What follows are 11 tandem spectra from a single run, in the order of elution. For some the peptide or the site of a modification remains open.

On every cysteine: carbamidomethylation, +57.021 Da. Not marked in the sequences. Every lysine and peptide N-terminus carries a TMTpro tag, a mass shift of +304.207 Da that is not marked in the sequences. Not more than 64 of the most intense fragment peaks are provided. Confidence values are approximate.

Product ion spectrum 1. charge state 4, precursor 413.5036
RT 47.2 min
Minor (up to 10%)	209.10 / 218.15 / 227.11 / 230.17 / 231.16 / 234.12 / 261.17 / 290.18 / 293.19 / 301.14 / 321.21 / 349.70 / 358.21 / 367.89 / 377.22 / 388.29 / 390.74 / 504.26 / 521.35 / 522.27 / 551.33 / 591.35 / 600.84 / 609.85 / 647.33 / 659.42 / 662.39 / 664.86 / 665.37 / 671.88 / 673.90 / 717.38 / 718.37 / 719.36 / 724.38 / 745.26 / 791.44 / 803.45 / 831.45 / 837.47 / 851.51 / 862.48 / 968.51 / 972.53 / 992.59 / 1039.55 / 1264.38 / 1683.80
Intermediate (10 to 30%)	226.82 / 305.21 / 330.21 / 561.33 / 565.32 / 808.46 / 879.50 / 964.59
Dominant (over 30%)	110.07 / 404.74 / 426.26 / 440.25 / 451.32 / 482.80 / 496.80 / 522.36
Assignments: 451.32 y1+ +K; 522.36 y2+ +A; 659.42 y3+ +H; 330.21 y3++; 231.16 b1++ +R; 808.46 b4+ +FAE; 404.74 b4++; 879.50 b5+ +A; 440.25 b5++; 992.59 b6+ +I; 496.80 b6++; 565.32 b7++ +H; 377.22 b7+++; 600.84 b8++ +A; 591.35 b2-NH3+; 662.39 b3-NH3+; 791.44 b4-NH3+; 862.48 b5-NH3+; 851.51 a5+; 964.59 a6+; 209.10 int HA; 110.07 imm(H); 305.21 whole tag
Proposed sequence: RFAEAIHAK
Conf.: almost certain
Matched intensity: 68%

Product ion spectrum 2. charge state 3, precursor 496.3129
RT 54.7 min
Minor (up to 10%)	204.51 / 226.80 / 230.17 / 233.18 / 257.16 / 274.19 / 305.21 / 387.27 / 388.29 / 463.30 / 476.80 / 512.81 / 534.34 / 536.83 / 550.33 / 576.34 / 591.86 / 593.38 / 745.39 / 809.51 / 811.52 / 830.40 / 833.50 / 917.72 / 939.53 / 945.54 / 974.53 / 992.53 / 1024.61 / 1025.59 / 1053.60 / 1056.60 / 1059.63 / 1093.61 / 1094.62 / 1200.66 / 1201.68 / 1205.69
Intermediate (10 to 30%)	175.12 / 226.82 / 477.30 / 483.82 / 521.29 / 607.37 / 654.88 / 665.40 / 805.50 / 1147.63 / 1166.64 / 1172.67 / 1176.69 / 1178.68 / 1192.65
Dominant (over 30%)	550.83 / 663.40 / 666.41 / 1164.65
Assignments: 175.12 y1+ +R; 274.19 y2+ +V; 387.27 y3+ +I; 534.34 y4+ +F; 483.82 y5++ +K; 521.29 b2+ +TD; 477.30 b3++ +K; 550.83 b4++ +F; 607.37 b5++ +I; 257.16 y2-NH3+; 305.21 whole tag
Proposed sequence: TDKFIVR
Conf.: almost certain
Matched intensity: 21%

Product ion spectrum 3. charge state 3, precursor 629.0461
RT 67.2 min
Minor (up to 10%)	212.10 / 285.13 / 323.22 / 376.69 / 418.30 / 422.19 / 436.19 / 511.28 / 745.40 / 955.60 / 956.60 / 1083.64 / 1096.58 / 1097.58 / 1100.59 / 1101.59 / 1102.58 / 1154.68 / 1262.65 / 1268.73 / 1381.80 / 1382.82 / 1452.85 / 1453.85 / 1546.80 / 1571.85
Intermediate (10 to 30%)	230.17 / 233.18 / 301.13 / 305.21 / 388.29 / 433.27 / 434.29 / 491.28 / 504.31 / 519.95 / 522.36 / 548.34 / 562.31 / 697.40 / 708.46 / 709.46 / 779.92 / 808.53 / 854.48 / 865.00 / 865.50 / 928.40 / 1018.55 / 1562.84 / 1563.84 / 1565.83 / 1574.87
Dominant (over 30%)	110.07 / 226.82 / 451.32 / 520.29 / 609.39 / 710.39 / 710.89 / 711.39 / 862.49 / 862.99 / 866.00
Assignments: 434.29 y4++; 1083.64 y6+ +TD; 1154.68 y7+ +A; 1268.73 y8+ +N; 1381.80 y9+ +L; 1452.85 y10+ +A; 433.27 b1+ +Q; 504.31 b2+ +A; 1018.55 b7+; 305.21 whole tag; 1453.85 y10+ iso1
Proposed sequence: QALNATDFLKR
Conf.: more likely than not

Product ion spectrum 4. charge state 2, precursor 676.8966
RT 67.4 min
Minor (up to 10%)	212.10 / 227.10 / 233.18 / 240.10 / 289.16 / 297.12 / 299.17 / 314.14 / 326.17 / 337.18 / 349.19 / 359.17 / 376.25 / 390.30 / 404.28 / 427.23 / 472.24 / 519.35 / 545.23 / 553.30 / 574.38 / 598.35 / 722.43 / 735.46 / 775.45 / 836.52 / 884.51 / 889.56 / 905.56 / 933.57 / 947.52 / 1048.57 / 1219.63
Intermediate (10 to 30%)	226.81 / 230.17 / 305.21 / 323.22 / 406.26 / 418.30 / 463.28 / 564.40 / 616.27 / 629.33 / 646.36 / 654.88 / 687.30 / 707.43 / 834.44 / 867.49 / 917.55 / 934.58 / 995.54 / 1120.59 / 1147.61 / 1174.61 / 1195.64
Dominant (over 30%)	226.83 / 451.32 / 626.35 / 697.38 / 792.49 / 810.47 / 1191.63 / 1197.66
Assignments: 289.16 y2+ +NR; 646.36 y5+ +PLF; 834.44 y7+ +ST; 947.52 y8+ +L; 406.26 b1+ +T; 519.35 b2+ +L; 707.43 b4+ +ST; 917.55 b6+ +PL; 629.33 y5-NH3+; 889.56 a6+; 305.21 whole tag
Proposed sequence: TLSTPLFNR
Conf.: highly likely
Matched intensity: 13%
Probable second peptide in the scan: ASYAIGQQIGGNLK, 3+, precursor 676.73. Ions: 451.32 y1+; 463.28 b2+; 564.40 y2+; 626.35 b3+; 697.38 b4+; 735.46 y4+; 792.49 y5+; 810.47 b5+; 867.49 b6+; 905.56 y6+; 995.54 b7+

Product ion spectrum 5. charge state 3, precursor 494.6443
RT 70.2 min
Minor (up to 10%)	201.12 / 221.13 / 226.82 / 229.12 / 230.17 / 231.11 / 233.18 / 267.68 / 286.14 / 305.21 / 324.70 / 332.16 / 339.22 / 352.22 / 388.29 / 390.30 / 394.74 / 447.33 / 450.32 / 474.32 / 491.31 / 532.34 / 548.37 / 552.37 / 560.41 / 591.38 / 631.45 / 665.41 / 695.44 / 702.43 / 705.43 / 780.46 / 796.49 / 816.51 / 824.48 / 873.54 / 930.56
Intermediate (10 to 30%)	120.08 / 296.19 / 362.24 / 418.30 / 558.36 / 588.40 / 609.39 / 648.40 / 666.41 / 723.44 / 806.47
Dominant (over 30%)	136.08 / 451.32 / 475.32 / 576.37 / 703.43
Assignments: 451.32 y1+ +K; 552.37 y2+ +T; 609.39 y3+ +G; 666.41 y4+ +G; 418.30 b1+ +I; 475.32 b2+ +G; 588.40 b3+ +I; 703.43 b4+ +D; 816.51 b5+ +L; 873.54 b6+ +G; 930.56 b7+ +G; 267.68 y2-H2O++; 591.38 y3-H2O+; 296.19 y3-H2O++; 648.40 y4-H2O+; 324.70 y4-H2O++; 390.30 a1+; 447.33 a2+; 560.41 a3+; 201.12 int ID-CO; 229.12 int ID; 286.14 int GID; 305.21 whole tag
Proposed sequence: IGIDLGGTK
Conf.: about even
Not ruled out: IGLDLGGTK, about even
The sequence fits with Ile and with Leu.

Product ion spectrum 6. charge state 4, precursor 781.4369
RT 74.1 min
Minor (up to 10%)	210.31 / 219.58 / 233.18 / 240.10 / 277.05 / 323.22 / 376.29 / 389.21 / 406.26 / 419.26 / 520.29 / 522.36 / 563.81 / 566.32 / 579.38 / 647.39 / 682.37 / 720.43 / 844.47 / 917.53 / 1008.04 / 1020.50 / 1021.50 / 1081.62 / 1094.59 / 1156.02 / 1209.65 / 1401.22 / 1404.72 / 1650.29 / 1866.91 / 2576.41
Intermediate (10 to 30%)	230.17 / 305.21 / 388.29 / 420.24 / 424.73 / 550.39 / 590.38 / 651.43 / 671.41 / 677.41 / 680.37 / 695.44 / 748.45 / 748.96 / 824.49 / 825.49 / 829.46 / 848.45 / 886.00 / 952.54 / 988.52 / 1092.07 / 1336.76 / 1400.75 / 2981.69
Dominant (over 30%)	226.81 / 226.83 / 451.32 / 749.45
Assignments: 451.32 y1+ +K; 550.39 y2+ +V; 651.43 y3+ +T; 566.32 b2+ +FN; 680.37 b3+ +N; 848.45 b5+ +PA; 829.46 b9++; 886.00 b10++ +L; 748.45 y4-NH3+; 305.21 whole tag
Proposed sequence: FNNPAYDKVLAQASTENTVK
Conf.: highly likely
Matched intensity: 20%
Probable second peptide in the scan: TIASFQQQLSDM[+15.9949]GYK, 3+, precursor 781.08. Ions: 590.38 b3+; 671.41 y3+; 677.41 b4+; 952.54 b6+; 1020.50 y6+

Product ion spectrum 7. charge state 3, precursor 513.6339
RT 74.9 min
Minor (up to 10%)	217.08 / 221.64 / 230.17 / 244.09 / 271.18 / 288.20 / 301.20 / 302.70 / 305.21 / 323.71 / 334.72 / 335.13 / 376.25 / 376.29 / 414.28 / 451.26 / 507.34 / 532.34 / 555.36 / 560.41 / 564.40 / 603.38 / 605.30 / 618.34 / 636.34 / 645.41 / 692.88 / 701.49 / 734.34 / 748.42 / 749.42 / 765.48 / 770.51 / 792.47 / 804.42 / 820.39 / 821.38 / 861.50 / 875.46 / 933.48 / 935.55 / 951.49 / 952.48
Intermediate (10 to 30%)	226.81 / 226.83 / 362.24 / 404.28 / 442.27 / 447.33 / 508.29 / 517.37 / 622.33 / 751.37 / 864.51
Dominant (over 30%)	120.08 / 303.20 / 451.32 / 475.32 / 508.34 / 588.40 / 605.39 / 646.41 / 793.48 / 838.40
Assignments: 288.20 y2+ +LR; 451.26 y3+ +Y; 508.29 y4+ +G; 622.33 y5+ +N; 751.37 y6+ +E; 838.40 y7+ +S; 951.49 y8+ +L; 362.24 b1+ +G; 475.32 b2+ +L; 588.40 b3+ +L; 701.49 b4+ +L; 271.18 y2-NH3+; 605.30 y5-NH3+; 734.34 y6-NH3+; 820.39 y7-H2O+; 821.38 y7-NH3+; 933.48 y8-H2O+; 770.51 b5-H2O+; 447.33 a2+; 560.41 a3+; 335.13 int NGY; 305.21 whole tag
Proposed sequence: GLLLSENGYLR
Conf.: almost certain
Matched intensity: 33%
Probable second peptide in the scan: VLEFAAPGK, 3+, precursor 513.98. Ions: 451.32 y1+; 508.34 y2+; 517.37 b2+; 605.39 y3+; 646.41 b3+; 793.48 b4+; 864.51 b5+; 935.55 b6+

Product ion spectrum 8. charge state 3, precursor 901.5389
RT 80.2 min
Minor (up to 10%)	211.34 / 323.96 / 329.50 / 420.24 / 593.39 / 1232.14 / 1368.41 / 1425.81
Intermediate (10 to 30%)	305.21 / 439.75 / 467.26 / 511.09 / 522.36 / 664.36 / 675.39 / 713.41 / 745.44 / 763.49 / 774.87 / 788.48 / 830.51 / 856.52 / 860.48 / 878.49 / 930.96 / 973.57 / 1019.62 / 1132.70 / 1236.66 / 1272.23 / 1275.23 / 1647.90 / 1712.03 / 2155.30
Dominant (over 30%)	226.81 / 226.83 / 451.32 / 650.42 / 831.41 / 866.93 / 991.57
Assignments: 451.32 y1+ +K; 1019.62 y6+; 1132.70 y7+ +L; 1712.03 y12+; 856.52 y12++; 664.36 b4+; 878.49 b6+ +LT; 991.57 b7+ +I; 860.48 b6-H2O+; 973.57 b7-H2O+; 467.26 int IPQQ; 305.21 whole tag
Proposed sequence: SGSQLTIPQQLILPDTVRK
Conf.: highly likely
Matched intensity: 31%

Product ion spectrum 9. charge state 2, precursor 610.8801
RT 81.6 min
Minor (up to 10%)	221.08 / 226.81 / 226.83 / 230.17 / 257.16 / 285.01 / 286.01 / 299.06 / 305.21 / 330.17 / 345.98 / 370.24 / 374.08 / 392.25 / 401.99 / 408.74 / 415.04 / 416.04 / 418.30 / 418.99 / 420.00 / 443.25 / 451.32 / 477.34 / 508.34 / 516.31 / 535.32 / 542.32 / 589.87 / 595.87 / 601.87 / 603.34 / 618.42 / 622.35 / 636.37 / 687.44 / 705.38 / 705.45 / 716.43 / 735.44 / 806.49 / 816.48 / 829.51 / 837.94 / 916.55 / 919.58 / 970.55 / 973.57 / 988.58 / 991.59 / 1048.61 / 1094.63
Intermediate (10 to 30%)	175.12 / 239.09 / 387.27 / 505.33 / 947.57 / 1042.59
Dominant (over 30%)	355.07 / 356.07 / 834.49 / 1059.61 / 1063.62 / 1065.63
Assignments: 175.12 y1+ +R; 387.27 y3+ +LV; 516.31 y4+ +E; 603.34 y5+ +S; 716.43 y6+ +L; 829.51 y7+ +I; 392.25 b1+ +S; 505.33 b2+ +I; 618.42 b3+ +L; 705.45 b4+ +S; 834.49 b5+ +E; 947.57 b6+ +L; 257.16 y2-NH3+; 370.24 y3-NH3+; 687.44 b4-H2O+; 816.48 b5-H2O+; 477.34 a2+; 806.49 a5+; 919.58 a6+; 601.87 precursor-H2O++; 330.17 int LSE; 443.25 int ILSE; 305.21 whole tag
Proposed sequence: SILSELVR
Conf.: almost certain
Matched intensity: 27%

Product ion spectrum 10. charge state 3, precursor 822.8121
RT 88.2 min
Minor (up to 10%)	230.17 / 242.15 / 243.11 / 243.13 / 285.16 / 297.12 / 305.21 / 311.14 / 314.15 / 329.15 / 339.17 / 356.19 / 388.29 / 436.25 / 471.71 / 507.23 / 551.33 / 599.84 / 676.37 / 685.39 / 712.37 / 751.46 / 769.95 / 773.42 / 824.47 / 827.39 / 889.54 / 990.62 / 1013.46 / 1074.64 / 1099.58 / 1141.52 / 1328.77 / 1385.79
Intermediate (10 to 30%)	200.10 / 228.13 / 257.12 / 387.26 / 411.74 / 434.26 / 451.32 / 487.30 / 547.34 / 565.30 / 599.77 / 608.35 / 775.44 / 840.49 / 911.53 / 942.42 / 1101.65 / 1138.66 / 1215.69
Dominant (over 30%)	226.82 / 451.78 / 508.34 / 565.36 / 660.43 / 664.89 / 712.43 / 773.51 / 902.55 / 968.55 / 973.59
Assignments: 451.32 y1+ +K; 508.34 y2+ +G; 565.36 y3+ +G; 712.43 y4+ +F; 840.49 y5+ +Q; 911.53 y6+ +A; 968.55 y7+ +G; 1138.66 y9+ +GL; 434.26 b1+ +E; 547.34 b2+ +L; 660.43 b3+ +L; 773.51 b4+ +I; 902.55 b5+ +E; 973.59 b6+ +A; 1101.65 b7+ +Q; 1215.69 b8+ +N; 1328.77 b9+ +L; 1385.79 b10+ +G; 200.10 int AQ; 228.13 int NL; 242.15 int LGA; 243.11 int QN; 243.13 int IE; 257.12 int GAQ; 285.16 int NLG; 311.14 int EAQ-H2O; 314.15 int AQN; 329.15 int EAQ; 356.19 int QNL; 305.21 whole tag
Proposed sequence: ELLIEAQNLGLGAQFGGK
Conf.: almost certain
Matched intensity: 65%

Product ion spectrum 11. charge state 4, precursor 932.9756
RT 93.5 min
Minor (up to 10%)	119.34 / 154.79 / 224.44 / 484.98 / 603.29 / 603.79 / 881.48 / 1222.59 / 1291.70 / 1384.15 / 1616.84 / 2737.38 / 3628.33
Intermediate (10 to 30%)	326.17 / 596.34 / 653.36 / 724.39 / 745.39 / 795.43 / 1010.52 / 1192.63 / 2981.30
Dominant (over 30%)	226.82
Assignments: 1192.63 y8+; 1291.70 y9+ +V; 881.48 y14++; 596.34 b3+ +YGA; 653.36 b4+ +G; 724.39 b5+ +A; 795.43 b6+ +A; 1010.52 b8+ +TN; 1222.59 b10+ +PD; 326.17 int PEV
Proposed sequence: YGAGAATNPDPEVFSWAATQVVTAMEATHK
Conf.: highly likely
Matched intensity: 36%

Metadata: The peptides come from proteins digested with trypsin. The data come from Orbitrap Fusion Lumos.